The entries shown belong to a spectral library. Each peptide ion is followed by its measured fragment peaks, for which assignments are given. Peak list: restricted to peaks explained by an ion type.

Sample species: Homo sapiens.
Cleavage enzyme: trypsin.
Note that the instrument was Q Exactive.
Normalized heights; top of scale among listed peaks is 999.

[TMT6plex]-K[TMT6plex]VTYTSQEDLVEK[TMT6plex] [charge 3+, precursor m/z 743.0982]
101.0709 <82> [Imm-Q]
102.0554 <21> [Imm-E]
136.0754 <83> [Imm-Y]
201.1233 <74> [internal VT]
216.0979 <73> [internal SQ]
227.0664 <22> [internal ED-H2O]
229.1185 <41> [internal DL]
230.1702 <999> [intact tag]
237.1236 <32> [internal TY-CO]
245.0770 <60> [internal ED]
265.1184 <28> [internal TY]
355.1251 <40> [internal QED-H2O]
358.1610 <26> [internal EDL]
358.2651 <30> [y1-H2O]
373.1353 <44> [internal QED]
376.2756 <565> [y1]
460.1662 <31> [internal SQED]
487.3079 <84> [y2-H2O]
505.3181 <724> [y2]
559.4332 <267> [a1]
587.4279 <499> [b1]
604.3865 <462> [y3]
658.5016 <64> [a2]
686.4966 <283> [b2]
717.4706 <262> [y4]
746.9055 <54> [b9-H2O^2]
759.5496 <234> [a3]
769.5341 <70> [b3-H2O]
787.5438 <588> [b3]
832.4977 <176> [y5]
922.6121 <466> [a4]
932.5962 <43> [b4-H2O]
943.5273 <34> [y6-H2O]
950.6071 <393> [b4]
961.5404 <95> [y6]
1023.6604 <229> [a5]
1033.6453 <113> [b5-H2O]
1051.6552 <346> [b5]
1072.5745 <46> [y7-NH3]
1110.6915 <125> [a6]
1120.6761 <135> [b6-H2O]
1138.6882 <183> [b6]
1176.6288 <33> [y8]
1238.7496 <117> [a7]
1248.7351 <89> [b7-H2O]
1266.7454 <132> [b7]
1277.6757 <23> [y9]
1367.7924 <32> [a8]
1395.7889 <91> [b8]
1493.7950 <143> [b9-NH3]
1510.8142 <494> [b9]
Est. probability: 99%